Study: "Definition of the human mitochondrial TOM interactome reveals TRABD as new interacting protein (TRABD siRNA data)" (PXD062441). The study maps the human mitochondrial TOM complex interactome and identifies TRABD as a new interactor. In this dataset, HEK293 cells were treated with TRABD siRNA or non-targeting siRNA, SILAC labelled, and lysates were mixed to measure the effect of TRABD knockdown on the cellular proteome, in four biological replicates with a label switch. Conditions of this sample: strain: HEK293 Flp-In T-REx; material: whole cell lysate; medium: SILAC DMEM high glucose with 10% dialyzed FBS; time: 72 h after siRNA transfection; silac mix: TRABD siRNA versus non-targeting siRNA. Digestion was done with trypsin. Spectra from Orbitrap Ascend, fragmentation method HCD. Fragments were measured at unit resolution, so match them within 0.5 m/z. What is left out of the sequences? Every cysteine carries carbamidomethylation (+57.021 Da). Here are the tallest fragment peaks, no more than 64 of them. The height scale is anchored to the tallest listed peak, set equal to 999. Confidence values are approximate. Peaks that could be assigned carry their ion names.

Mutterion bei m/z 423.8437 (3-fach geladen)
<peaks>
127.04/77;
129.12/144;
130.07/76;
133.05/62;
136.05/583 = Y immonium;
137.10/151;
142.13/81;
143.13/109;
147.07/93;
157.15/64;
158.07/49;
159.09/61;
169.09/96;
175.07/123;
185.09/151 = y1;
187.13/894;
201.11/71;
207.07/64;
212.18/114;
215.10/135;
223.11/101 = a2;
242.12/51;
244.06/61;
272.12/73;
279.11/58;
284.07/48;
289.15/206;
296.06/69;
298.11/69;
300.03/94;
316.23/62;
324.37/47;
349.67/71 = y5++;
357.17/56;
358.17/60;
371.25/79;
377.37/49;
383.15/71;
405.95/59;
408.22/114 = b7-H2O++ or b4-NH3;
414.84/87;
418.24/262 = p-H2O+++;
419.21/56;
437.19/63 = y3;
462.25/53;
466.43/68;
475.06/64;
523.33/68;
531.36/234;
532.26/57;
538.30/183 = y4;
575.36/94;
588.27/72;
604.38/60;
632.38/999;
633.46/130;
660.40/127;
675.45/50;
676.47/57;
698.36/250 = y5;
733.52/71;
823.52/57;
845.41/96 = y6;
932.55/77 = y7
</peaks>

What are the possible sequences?
YSSSFCTHDR[Label:13C(6)15N(4)]
Est. probability: 0.99
Competing matches: none close

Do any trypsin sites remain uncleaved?
The peptide contains none.

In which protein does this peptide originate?
Thymidine kinase, cytosolic (TK1, P04183), residues 61 to 70.

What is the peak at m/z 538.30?
The ion at m/z 538.30 is y4, corresponding to the last 4 residues (THDR), charge 1+.

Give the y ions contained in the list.
y1, y3, y4, y5, y6 and y7.